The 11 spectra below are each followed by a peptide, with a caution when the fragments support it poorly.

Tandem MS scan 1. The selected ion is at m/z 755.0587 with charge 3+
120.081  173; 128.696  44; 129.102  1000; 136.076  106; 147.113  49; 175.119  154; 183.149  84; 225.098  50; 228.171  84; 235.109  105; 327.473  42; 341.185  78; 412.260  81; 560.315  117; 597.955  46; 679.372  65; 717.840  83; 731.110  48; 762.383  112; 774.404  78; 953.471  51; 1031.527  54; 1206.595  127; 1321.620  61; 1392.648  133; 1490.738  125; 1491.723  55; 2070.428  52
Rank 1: no confident match
Measured neutral mass: 2262.154 Da

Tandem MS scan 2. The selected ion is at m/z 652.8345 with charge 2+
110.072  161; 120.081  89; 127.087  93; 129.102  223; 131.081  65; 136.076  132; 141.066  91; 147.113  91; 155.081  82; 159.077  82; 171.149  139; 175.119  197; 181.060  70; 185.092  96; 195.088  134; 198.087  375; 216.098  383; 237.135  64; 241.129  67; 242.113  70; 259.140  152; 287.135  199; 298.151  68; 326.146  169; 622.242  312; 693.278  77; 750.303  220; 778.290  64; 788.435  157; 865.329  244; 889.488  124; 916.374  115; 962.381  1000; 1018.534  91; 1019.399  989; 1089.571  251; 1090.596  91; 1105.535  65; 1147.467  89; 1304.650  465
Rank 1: not identified
Measured neutral mass: 1303.654 Da

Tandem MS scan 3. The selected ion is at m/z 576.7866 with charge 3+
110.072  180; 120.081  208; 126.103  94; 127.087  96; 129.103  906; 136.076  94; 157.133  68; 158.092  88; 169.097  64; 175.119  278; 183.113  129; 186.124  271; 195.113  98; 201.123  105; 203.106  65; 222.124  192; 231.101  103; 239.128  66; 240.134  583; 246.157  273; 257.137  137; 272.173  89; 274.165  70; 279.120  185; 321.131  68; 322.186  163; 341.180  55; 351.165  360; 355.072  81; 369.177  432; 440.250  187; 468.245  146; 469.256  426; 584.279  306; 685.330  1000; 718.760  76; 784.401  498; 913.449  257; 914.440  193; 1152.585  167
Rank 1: unassigned
Measured neutral mass: 1727.338 Da

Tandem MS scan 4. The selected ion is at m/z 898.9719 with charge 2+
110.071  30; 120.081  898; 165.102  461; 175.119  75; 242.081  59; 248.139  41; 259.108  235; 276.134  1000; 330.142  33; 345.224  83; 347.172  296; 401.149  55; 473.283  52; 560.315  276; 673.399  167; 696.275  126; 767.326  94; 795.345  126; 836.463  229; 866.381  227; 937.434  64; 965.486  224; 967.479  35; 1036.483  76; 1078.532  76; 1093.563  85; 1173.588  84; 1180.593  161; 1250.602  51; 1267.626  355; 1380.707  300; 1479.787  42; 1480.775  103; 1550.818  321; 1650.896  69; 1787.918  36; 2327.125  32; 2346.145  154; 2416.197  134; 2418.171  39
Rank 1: FQGRRFATESSLLER
How sure: 0.70
Measured neutral mass: 1795.929 Da
Identified fragments:
110.071  30 none; 120.081  898 imm(F); 165.102  461 none; 175.119  75 y1; 242.081  59 none; 248.139  41 a2; 259.108  235 b2-NH3; 276.134  1000 b2; 330.142  33 none; 345.224  83 none; 347.172  296 none; 401.149  55 none; 473.283  52 none; 560.315  276 none; 673.399  167 none; 696.275  126 none; 767.326  94 none; 795.345  126 none; 836.463  229 none; 866.381  227 none; 937.434  64 none; 965.486  224 none; 967.479  35 none; 1036.483  76 none; 1078.532  76 none; 1093.563  85 b9; 1173.588  84 none; 1180.593  161 b10; 1250.602  51 b11-NH3; 1267.626  355 b11; 1380.707  300 b12; 1479.787  42 none; 1480.775  103 none; 1550.818  321 none; 1650.896  69 none; 1787.918  36 none; 2327.125  32 none; 2346.145  154 none; 2416.197  134 none; 2418.171  39 none

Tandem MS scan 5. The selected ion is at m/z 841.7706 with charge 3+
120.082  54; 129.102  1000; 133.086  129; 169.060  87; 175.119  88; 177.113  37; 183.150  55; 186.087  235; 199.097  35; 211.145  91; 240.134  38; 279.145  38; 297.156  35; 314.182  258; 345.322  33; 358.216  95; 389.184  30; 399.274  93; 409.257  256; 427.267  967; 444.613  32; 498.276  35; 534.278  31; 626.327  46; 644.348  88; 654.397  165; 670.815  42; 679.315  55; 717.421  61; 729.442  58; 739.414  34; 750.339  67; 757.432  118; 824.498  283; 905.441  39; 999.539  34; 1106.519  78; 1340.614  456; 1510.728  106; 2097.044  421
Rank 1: no peptide assigned
Measured neutral mass: 2522.290 Da

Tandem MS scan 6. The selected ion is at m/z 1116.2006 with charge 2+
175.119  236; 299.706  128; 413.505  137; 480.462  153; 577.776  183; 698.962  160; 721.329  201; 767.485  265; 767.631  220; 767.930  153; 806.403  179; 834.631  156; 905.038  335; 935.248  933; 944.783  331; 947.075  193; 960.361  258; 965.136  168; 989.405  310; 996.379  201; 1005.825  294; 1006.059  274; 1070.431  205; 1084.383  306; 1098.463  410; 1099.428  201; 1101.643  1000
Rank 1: unidentified
Measured neutral mass: 2230.387 Da

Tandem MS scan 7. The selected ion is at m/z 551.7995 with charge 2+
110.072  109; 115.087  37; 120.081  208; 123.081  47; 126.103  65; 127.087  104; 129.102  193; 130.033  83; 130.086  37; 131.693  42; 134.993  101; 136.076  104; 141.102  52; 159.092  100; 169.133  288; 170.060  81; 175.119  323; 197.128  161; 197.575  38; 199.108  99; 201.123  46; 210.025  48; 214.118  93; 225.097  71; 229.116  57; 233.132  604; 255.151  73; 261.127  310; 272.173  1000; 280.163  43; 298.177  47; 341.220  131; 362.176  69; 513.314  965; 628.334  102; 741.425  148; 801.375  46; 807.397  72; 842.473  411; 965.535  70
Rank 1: M[Oxidation]LTLDPLQR
How sure: 0.90
Protein match: Protein kinase domain-containing protein (BRADI_2g61310v3, I1HVD4) | Location: 305-313 | Organism: Brachypodium distachyon | Measured neutral mass: 1101.584 Da | Order not shown by the fragments: M1-L2, L4-D5, P6-Q8
Identified fragments:
110.072  109 none; 115.087  37 none; 120.081  208 none; 123.081  47 none; 126.103  65 none; 127.087  104 none; 129.102  193 none; 130.033  83 none; 130.086  37 none; 131.693  42 none; 134.993  101 none; 136.076  104 none; 141.102  52 none; 159.092  100 none; 169.133  288 none; 170.060  81 none; 175.119  323 y1; 197.128  161 b2-CH4SO; 197.575  38 none; 199.108  99 none; 201.123  46 internal LD-CO; 210.025  48 none; 214.118  93 none; 225.097  71 none; 229.116  57 internal LD; 233.132  604 a2; 255.151  73 none; 261.127  310 b2; 272.173  1000 none; 280.163  43 none; 298.177  47 b3-CH4SO; 341.220  131 none; 362.176  69 b3; 513.314  965 y4; 628.334  102 none; 741.425  148 y6; 801.375  46 none; 807.397  72 none; 842.473  411 y7; 965.535  70 none

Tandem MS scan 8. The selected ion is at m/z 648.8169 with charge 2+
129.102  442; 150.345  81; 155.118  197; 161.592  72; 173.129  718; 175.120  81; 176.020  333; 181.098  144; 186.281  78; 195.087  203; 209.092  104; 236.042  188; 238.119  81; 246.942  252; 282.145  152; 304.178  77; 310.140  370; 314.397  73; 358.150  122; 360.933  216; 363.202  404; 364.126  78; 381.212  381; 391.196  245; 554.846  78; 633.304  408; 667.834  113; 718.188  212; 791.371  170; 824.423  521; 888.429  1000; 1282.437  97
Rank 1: [Gln->pyro-Glu]-QPTVPSAPM[Oxidation]QNK
How sure: 0.90
Protein match: RRM domain-containing protein (LOC100839716, A0A0Q3FGE0) | Location: 167-178 | Organism: Brachypodium distachyon | Measured neutral mass: 1295.619 Da | Order not shown by the fragments: Q1-P2, S6-A7, P8-K12
Identified fragments:
129.102  442 y1-H2O; 150.345  81 none; 155.118  197 none; 161.592  72 none; 173.129  718 none; 175.120  81 none; 176.020  333 none; 181.098  144 a2; 186.281  78 none; 195.087  203 none; 209.092  104 b2; 236.042  188 none; 238.119  81 none; 246.942  252 none; 282.145  152 a3; 304.178  77 none; 310.140  370 b3; 314.397  73 none; 358.150  122 none; 360.933  216 none; 363.202  404 none; 364.126  78 none; 381.212  381 none; 391.196  245 b4-H2O; 554.846  78 none; 633.304  408 y5; 667.834  113 none; 718.188  212 none; 791.371  170 y7; 824.423  521 y8-CH4SO; 888.429  1000 y8; 1282.437  97 none

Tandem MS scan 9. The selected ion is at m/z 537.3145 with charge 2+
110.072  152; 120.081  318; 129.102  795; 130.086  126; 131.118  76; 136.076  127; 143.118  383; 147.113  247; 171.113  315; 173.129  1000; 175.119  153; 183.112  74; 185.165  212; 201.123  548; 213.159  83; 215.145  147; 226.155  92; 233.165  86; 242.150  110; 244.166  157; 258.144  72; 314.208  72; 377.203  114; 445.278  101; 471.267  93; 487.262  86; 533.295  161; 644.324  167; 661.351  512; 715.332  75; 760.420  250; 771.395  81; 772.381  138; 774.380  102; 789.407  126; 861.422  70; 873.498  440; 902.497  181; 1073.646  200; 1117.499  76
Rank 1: TVIVQGVTEK
How sure: 0.98
Protein match: Sucrose-phosphate synthase (LOC100844859, I1HUL8) | Location: 1018-1027 | Organism: Brachypodium distachyon | Measured neutral mass: 1072.614 Da | Order not shown by the fragments: T1-V2, G6-V7, T8-E9
Identified fragments:
110.072  152 none; 120.081  318 none; 129.102  795 y1-H2O; 130.086  126 y1-NH3; 131.118  76 none; 136.076  127 none; 143.118  383 none; 147.113  247 y1; 171.113  315 none; 173.129  1000 a2; 175.119  153 none; 183.112  74 b2-H2O; 185.165  212 internal VI-CO; 201.123  548 b2; 213.159  83 internal VI; 215.145  147 none; 226.155  92 none; 233.165  86 none; 242.150  110 none; 244.166  157 none; 258.144  72 y2-H2O; 314.208  72 b3; 377.203  114 y3; 445.278  101 none; 471.267  93 none; 487.262  86 none; 533.295  161 y5; 644.324  167 y6-NH3; 661.351  512 y6; 715.332  75 none; 760.420  250 y7; 771.395  81 none; 772.381  138 none; 774.380  102 none; 789.407  126 none; 861.422  70 none; 873.498  440 y8; 902.497  181 none; 1073.646  200 none; 1117.499  76 none

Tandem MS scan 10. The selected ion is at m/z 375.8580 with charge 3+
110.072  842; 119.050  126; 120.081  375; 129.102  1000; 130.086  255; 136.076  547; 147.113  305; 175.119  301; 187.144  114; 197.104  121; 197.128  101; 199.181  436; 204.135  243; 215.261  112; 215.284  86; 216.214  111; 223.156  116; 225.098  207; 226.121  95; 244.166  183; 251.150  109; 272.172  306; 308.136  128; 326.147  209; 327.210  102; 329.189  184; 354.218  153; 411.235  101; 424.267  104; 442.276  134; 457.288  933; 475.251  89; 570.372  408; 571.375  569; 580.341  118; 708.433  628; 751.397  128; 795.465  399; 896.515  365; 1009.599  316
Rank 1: MDKYLEQAK
How sure: 0.75
Measured neutral mass: 1124.552 Da
Identified fragments:
110.072  842 none; 119.050  126 none; 120.081  375 none; 129.102  1000 y1-H2O; 130.086  255 y1-NH3; 136.076  547 imm(Y); 147.113  305 y1; 175.119  301 none; 187.144  114 none; 197.104  121 none; 197.128  101 none; 199.181  436 none; 204.135  243 none; 215.261  112 none; 215.284  86 none; 216.214  111 none; 223.156  116 none; 225.098  207 none; 226.121  95 none; 244.166  183 none; 251.150  109 none; 272.172  306 none; 308.136  128 none; 326.147  209 none; 327.210  102 none; 329.189  184 none; 354.218  153 none; 411.235  101 none; 424.267  104 none; 442.276  134 none; 457.288  933 none; 475.251  89 y4; 570.372  408 none; 571.375  569 none; 580.341  118 none; 708.433  628 none; 751.397  128 y6; 795.465  399 none; 896.515  365 none; 1009.599  316 none

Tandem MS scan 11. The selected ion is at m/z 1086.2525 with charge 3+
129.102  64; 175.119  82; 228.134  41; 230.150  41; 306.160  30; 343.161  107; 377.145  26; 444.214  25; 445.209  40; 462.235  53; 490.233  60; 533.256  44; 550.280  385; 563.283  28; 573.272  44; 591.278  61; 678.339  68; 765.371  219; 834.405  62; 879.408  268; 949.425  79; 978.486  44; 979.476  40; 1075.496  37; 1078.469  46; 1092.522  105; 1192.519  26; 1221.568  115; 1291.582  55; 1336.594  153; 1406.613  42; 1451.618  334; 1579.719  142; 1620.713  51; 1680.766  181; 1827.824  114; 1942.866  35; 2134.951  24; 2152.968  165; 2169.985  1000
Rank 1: unassigned
Measured neutral mass: 3255.736 Da

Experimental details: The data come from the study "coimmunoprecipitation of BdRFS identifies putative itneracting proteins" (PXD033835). The biological source of the sample is Brachypodium distachyon. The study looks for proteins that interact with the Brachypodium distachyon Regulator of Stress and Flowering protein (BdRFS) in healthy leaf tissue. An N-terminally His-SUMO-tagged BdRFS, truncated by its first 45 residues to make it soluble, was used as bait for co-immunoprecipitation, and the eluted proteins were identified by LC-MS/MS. The sample was digested using trypsin. The spectra were recorded on Q Exactive HF. Peaks come from MaxQuant's processed lists, in which most multiply charged fragments are given as 1+.